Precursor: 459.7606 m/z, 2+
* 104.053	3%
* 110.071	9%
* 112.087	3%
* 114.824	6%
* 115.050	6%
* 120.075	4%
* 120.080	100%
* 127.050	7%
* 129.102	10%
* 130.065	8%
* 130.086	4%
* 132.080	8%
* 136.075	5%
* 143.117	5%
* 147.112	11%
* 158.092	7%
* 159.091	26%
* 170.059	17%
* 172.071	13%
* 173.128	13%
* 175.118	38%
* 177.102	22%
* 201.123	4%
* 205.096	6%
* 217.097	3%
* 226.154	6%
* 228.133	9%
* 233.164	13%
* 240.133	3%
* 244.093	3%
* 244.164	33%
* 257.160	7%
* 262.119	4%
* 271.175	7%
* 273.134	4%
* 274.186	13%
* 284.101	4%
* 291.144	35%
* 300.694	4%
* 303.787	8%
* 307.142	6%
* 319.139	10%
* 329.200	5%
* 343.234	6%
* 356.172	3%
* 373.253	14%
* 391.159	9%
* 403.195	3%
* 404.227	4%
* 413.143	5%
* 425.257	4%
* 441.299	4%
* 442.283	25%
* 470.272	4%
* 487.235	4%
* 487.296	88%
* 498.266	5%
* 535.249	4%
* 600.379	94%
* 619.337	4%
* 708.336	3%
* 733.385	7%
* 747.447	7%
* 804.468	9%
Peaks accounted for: 120.080: imm(F); 600.379: y5; 487.296: y4; 175.118: y1; 291.144: a4; 177.102: GF-CO internal; 373.253: y3; 172.071: b3; 274.186: y2; 319.139: b4; 804.468: y7; 228.133: IN internal; 257.160: y2-NH3; 747.447: y6; 158.092: y1-NH3; 115.050: b2; 205.096: GF internal; 470.272: y4-NH3; 262.119: GGF internal; 300.694: y5 2+; 112.087: imm(R-NH3)
Possible sequences:
  GGGFINVVR	99%
Calculated monoisotopic mass: 917.5083 Da
Error: -1.8 ppm
Intensity explained: 60%
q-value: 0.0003
Source protein: RNA-binding protein 25-like isoform X1 (LOC116309075, A0A6P8J6Q8)
Position in protein: 315-323
Order taken from the database: none

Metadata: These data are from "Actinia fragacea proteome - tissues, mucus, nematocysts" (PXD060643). This one is from Actinia fragacea. The sample: extract: SDT buffer protein extract, trypsin digest. Digestion protease: trypsin. Measured on Q Exactive HF (HCD).